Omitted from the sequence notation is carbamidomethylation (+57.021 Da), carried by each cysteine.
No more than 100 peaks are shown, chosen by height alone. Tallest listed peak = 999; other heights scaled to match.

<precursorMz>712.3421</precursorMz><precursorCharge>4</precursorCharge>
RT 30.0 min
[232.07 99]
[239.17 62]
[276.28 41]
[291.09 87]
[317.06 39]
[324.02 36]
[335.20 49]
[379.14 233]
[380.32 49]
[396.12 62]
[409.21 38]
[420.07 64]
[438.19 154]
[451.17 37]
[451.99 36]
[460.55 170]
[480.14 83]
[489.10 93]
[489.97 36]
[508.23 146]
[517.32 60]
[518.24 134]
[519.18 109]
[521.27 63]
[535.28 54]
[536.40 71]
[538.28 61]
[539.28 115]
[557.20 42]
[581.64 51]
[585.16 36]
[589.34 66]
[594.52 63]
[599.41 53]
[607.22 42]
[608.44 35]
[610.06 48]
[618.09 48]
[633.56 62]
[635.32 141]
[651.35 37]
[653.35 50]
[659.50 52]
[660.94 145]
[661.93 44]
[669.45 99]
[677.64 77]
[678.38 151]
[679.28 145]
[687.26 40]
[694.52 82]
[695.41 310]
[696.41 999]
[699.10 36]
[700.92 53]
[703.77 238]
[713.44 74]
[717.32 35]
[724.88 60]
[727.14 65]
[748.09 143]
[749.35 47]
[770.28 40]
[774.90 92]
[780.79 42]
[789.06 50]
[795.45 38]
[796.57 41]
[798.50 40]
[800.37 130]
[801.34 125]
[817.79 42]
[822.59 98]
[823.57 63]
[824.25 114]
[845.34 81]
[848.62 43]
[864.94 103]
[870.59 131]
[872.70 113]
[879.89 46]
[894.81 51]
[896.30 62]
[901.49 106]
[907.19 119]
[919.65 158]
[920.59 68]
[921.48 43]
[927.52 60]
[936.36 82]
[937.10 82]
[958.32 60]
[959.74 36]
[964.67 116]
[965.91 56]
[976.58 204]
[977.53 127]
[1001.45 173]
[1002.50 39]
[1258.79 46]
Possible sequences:
1. CAFEVAAHDQGAHVTYLGPSGSHIGHK (confidence 99%)
Matched intensity: 24%
Bond coverage: 10 of 26
Measured neutral mass: 2845.339 Da
Residues the ladder does not order: C1-A2, H8-D9, Q10-A12, H13-L17, P19-G21, S22-K27
Fragment ions:
- y6, 678.38
- y9, 919.65
- y10, 976.58
- y15++, 795.45
- y25+++, 872.70
- b2, 232.07
- b3, 379.14
- b4, 508.23
- b5, 607.22
- b7, 749.35
- b9, 1001.45
- b17++, 936.36
- b18++, 964.67
- y9-H2O, 901.49
- b16-H2O++, 870.59
- y8 or y16-NH3++, 822.59
- b3 isotope, 380.32
- y9 isotope, 920.59
- y10 isotope, 977.53
- b9 isotope, 1002.50

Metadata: organism=Cutibacterium granulosum DSM 20700. The protease used was trypsin. MS/MS on Orbitrap Fusion Lumos, fragmentation by CID. Fragment tolerance: 0.5 m/z.